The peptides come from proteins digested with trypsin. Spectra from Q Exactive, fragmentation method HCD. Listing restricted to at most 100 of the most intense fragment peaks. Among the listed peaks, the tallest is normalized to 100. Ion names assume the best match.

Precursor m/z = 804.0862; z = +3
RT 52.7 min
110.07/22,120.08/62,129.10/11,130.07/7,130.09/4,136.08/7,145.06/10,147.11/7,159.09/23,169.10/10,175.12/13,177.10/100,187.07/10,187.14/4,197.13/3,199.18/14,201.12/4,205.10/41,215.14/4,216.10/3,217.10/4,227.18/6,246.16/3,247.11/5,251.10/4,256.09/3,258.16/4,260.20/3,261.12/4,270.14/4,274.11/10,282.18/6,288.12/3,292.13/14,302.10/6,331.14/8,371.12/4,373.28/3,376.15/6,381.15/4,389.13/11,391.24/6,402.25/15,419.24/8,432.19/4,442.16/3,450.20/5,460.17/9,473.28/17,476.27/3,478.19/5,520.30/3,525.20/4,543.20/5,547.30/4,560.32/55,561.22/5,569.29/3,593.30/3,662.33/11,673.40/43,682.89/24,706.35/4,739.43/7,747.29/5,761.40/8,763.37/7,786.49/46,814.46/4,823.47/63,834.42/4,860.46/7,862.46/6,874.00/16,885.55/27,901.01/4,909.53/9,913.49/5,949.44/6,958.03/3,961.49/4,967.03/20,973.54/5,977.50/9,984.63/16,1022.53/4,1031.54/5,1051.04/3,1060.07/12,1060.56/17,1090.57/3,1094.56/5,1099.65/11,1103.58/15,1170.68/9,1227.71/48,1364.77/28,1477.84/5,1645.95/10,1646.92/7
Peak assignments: 177.10 (a2); 823.47 (y17++); 120.08 (imm F); 560.32 (y6); 1227.71 (y13); 786.49 (y8); 673.40 (y7); 205.10 (b2); 1364.77 (y14); 885.55 (y9); 682.89 (y14++); 110.07 (imm H); 967.03 (y20++); 473.28 (y5); 984.63 (y10); 874.00 (y18++); 1103.58 (y23++); 402.25 (y4); 199.18 (int LI-CO); 292.13 (b3); 175.12 (y1); 1060.07 (y22++); 1099.65 (y11); 389.13 (int SGED); 145.06 (int SG); 274.11 (int SGE); 1645.95 (y17); 169.10 (int PA); 187.07 (int GE); 1170.68 (y12); 909.53 (y19++); 331.14 (b4-H2O); 419.24 (int PALH); 739.43 (y15++); 227.18 (int LI); 282.18 (int PAL); 302.10 (int GED); 1094.56 (y23-H2O++); 1477.84 (y15); 450.20 (a5); 478.19 (b5); 747.29 (b8-H2O); 1031.54 (y21++); 270.14 (int ATP); 901.01 (y19-NH3++); 201.12 (int IS); 381.15 (int HGAD); 814.46 (y17-H2O++); 1022.53 (y21-H2O++); 256.09 (int SGE-H2O); 246.16 (y2); 1051.04 (y22-H2O++); 216.10 (int SAG); 958.03 (y20-H2O++); 288.12 (int DAT); 476.27 (int PALHG)
Putative peptide: GFSGEDATPALHGADVVLISAGVAR
Reliability: 0.99
Lower-ranked matches: -
Mods: none | Elemental formula: C105H168N30O35 | Mass error: +3.3 ppm | Explained intensity: 78%